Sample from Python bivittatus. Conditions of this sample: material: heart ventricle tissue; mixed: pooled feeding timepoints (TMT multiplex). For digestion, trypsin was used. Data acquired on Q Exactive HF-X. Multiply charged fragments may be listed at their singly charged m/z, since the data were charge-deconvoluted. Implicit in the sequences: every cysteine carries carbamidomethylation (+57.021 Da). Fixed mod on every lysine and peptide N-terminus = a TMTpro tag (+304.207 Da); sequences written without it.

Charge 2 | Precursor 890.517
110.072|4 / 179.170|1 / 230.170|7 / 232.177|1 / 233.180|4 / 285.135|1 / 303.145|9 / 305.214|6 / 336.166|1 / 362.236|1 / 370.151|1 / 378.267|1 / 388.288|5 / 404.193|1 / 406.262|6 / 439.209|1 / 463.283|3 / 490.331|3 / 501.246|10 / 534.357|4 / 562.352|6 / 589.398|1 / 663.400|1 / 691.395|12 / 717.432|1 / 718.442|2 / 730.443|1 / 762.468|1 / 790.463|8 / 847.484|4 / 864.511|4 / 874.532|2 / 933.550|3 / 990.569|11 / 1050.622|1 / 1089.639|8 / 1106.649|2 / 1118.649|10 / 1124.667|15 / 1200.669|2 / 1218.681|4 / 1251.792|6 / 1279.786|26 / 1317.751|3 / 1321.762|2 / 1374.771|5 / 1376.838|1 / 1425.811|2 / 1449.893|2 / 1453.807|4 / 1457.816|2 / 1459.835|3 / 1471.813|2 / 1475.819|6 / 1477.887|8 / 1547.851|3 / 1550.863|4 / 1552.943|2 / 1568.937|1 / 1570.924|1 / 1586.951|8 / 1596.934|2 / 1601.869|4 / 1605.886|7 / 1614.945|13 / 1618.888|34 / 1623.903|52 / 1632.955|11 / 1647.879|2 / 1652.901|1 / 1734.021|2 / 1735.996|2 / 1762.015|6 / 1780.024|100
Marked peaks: y2 +HF 303.145, y3 +T 404.193, y4 +P 501.246, y5 +K 933.550, y6 +G 990.569, y7 +V 1089.639, y8 +E 1218.681, y9 +V 1317.751, y10 +G 1374.771, b1 +T 406.262, b2 +G 463.283, b3 +V 562.352, b4 +E 691.395, b5 +V 790.463, b6 +G 847.484, b7 +K 1279.786, b8 +P 1376.838, b9 +T 1477.887, b10 +H 1614.945, y2-H2O 285.135, y8-H2O 1200.669, b9-H2O^2+ 730.443, b10-H2O 1596.934, a1 378.267, a3 534.357, a4 663.400, a5 762.468, a7 1251.792, a9 1449.893, a10 1586.951, p 1780.024, internal-PTH 336.166, internal-VGK 589.398, internal-EVGK 718.442, imm H 110.072, intact tag 305.214
Candidate: TGVEVGKPTHF [0.99]
Modified residues: only the fixed ones
Elemental formula: C69[13C]14H132N16[15N]4O22
Monoisotopic mass: 1779.0176 Da
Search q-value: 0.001
Protein: Filamin-C (FLNC, A0A9F5IMK9)
Residues: 883-893
Neutral mass: 1779.019 Da
Cleavage: one end was not made by the enzyme